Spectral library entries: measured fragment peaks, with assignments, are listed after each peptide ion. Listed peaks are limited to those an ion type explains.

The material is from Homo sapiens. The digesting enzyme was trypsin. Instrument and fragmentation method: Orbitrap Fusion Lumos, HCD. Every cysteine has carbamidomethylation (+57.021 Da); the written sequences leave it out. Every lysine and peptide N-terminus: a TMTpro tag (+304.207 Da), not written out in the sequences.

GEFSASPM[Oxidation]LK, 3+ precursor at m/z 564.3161
883.447 [68] b6
865.437 [31] b6-H2O
855.453 [24] a6
808.492 [22] y4
796.416 [56] b5
778.406 [13] b5-H2O
768.421 [15] a5
744.494 [31] y4-CH4SO
725.379 [61] b4
711.440 [31] y3
707.368 [38] b4-H2O
697.384 [9] a4
647.441 [33] y3-CH4SO
638.347 [47] b3
610.352 [9] a3
542.983 [6] precursor-CH4SO(3+)
491.279 [39] b2
451.320 [100] y1
404.750 [100] y4(2+)
372.751 [43] y4-CH4SO(2+)
362.236 [7] b1
358.180 [7] PM[Oxidation]L internal
356.223 [12] y3(2+)
324.224 [11] y3-CH4SO(2+)
305.215 [7] tag ion
245.095 [49] PM[Oxidation] internal
120.081 [9] F immonium
Probability correct: 99%

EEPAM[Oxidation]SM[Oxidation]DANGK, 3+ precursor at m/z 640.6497
966.459 [7] b6 isotope
965.454 [6] b6
878.423 [22] b5
815.429 [14] b5-CH4SO isotope
814.427 [14] b5-CH4SO
808.448 [20] y5
791.421 [12] y5-NH3
731.389 [98] b4
713.377 [8] b4-H2O
703.394 [17] a4
693.421 [21] y4
676.395 [11] y4-NH3
660.352 [9] b3
622.384 [61] y3
605.358 [19] y3-NH3
563.299 [100] b2
535.304 [7] a2
508.341 [82] y2
451.320 [22] y1
434.257 [31] b1
350.101 [25] SM[Oxidation]D internal
316.132 [9] PAM[Oxidation] internal
305.214 [12] tag ion
263.069 [9] M[Oxidation]D internal
235.074 [17] M[Oxidation]S internal
217.064 [8] M[Oxidation]S-H2O internal
Probability correct: 99%

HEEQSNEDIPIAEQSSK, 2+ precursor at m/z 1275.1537
1796.858 [6] b13
1667.819 [6] b12
1596.779 [10] b11
1568.791 [6] a11
1391.773 [6] y10
1386.644 [58] b9
1369.625 [4] b9-NH3
1368.640 [6] b9-H2O
1358.647 [9] a9
1266.644 [20] precursor-NH3(2+)
1266.149 [10] precursor-H2O(2+)
1256.539 [6] b8-NH3
1255.555 [6] b8-H2O
1163.659 [100] y8
1158.534 [13] b7
1145.650 [5] y8-H2O
1029.491 [10] b6
953.522 [26] y6
915.450 [8] b5
882.484 [16] y5
828.417 [15] b4
753.443 [19] y4
700.359 [19] b3
637.287 [5] b8(2+)
625.384 [26] y3
571.316 [17] b2
538.352 [15] y2
451.320 [17] y1
442.274 [26] b1
414.278 [9] a1
305.214 [10] tag ion
Probability correct: 99%